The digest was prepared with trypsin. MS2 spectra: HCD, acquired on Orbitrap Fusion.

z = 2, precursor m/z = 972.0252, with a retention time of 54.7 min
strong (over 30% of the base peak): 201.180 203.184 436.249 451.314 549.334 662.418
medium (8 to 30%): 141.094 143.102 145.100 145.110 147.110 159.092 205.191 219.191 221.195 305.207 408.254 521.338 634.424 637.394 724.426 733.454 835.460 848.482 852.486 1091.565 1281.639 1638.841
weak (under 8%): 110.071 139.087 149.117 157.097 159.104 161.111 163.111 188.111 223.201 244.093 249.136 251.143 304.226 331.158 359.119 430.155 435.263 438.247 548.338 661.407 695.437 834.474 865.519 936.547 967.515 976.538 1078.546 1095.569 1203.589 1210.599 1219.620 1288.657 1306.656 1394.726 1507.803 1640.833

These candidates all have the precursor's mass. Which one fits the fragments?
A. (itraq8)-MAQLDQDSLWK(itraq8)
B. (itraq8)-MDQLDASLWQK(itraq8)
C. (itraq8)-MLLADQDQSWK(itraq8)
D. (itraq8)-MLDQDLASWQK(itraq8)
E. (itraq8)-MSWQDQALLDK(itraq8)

Candidate C: (itraq8)-MLLADQDQSWK(itraq8).

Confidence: 0.99
Peak annotations: 451.31 = y1, 637.39 = y2, 724.43 = y3, 852.49 = y4, 967.52 = y5, 1095.57 = y6, 1210.60 = y7, 1281.64 = y8, 1394.73 = y9, 1507.80 = y10, 436.25 = b1, 549.33 = b2, 662.42 = b3, 733.45 = b4, 848.48 = b5, 976.54 = b6, 1091.57 = b7, 1219.62 = b8, 1306.66 = b9, 834.47 = y4-H2O, 835.46 = y4-NH3, 1078.55 = y6-NH3, 1288.66 = b9-H2O, 408.25 = a1, 521.34 = a2, 634.42 = a3, 244.09 = internal DQ, 359.12 = internal DQD, 430.16 = internal ADQD, 159.09 = Imm-W